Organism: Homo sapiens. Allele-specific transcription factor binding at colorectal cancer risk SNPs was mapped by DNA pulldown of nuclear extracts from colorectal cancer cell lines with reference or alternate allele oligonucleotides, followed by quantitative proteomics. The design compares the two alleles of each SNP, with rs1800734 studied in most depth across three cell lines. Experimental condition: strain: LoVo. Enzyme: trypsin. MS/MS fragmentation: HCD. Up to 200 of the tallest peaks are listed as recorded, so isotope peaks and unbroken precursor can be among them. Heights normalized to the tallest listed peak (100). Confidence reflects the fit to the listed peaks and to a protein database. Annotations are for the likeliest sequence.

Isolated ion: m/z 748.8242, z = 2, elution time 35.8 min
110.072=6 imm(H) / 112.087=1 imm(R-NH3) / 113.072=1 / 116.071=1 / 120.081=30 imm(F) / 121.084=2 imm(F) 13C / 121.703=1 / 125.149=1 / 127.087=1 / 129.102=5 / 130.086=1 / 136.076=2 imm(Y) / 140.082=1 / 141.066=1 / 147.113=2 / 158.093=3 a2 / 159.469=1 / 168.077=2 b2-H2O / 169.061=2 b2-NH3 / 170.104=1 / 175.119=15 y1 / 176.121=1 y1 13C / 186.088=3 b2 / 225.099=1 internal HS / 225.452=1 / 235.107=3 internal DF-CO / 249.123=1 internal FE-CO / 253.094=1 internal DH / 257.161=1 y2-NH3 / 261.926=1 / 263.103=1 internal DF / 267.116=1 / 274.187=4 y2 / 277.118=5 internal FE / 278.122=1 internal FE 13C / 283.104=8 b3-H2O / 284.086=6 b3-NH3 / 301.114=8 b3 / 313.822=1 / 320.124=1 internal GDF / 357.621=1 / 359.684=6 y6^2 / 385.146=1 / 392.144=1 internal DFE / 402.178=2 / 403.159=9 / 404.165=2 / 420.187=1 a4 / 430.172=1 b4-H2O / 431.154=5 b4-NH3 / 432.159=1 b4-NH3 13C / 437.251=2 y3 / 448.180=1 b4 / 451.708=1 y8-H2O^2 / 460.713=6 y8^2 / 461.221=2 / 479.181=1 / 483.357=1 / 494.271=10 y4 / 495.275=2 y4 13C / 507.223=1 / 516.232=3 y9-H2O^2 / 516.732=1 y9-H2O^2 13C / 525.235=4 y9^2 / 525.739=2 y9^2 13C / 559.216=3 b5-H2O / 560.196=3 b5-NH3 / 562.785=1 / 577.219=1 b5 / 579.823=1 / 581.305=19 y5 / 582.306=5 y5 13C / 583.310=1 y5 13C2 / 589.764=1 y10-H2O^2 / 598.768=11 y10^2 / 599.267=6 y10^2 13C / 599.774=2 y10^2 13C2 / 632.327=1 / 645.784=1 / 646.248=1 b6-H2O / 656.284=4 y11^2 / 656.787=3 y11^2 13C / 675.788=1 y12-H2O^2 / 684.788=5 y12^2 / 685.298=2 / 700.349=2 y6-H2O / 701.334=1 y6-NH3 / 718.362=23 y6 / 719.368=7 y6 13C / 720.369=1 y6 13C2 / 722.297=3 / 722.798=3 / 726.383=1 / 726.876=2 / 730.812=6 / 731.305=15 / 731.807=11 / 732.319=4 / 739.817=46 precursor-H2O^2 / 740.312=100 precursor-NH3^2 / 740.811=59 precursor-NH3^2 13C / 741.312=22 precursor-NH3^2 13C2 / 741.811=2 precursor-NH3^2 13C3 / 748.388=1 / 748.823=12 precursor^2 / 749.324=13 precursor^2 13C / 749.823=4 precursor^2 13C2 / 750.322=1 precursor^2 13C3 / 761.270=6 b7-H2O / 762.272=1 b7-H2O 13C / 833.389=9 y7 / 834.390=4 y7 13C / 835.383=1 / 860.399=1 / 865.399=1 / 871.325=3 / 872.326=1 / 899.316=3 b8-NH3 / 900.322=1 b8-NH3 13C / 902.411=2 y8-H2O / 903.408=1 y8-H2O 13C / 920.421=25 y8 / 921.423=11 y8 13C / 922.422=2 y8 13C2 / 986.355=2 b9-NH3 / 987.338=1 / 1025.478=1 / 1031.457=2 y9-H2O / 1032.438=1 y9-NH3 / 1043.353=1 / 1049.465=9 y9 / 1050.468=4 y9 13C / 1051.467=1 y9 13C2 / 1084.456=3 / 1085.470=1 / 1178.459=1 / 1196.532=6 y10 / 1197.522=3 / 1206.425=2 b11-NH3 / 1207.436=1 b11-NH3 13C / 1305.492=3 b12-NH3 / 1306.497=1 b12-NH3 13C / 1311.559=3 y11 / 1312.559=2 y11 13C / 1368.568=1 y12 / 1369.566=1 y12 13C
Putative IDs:
  QGDFESDHSGYVR 99%
Mods: none | Molecular formula: C63H89N19O24 | Monoisotopic mass: 1495.6328 Da | Precursor mass error: +0.7 ppm | Bonds covered: 12 of 12 | Protein match: Structural maintenance of chromosomes flexible hinge domain-containing protein 1 (SMCHD1, A6NHR9) | Species: Homo sapiens | Neutral mass: 1495.634 Da | Stretches of unproven order: none